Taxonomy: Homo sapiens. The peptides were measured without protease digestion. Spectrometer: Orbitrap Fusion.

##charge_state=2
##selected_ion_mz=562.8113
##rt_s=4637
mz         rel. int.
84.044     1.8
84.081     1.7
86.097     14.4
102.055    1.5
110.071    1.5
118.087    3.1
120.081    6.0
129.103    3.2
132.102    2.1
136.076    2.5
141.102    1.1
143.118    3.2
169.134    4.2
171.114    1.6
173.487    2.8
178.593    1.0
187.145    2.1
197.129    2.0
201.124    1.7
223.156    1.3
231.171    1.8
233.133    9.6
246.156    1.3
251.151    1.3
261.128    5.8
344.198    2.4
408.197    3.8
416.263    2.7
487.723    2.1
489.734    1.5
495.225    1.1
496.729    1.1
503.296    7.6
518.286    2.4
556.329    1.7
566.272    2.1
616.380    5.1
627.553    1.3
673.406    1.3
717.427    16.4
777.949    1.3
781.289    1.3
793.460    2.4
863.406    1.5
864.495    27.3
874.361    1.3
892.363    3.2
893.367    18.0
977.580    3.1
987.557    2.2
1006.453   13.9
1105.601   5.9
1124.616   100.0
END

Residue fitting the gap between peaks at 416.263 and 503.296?
Difference 87.033, in line with serine (S) (residue mass 87.032).

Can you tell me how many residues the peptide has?
10 amino acid residues.

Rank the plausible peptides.
1. M(ox)LFTLSGLRA [confident]

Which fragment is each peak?
precursor	1124.616
y8	864.495
y7	717.427
Imm-L/I	86.097
a2	233.133
y5	503.296
Imm-F	120.081
b2	261.128
y6	616.380
b3	408.197
y9	977.580
y4	416.263
b9++	518.286
b3-CH4SO	344.198
b2-CH4SO	197.129
y2	246.156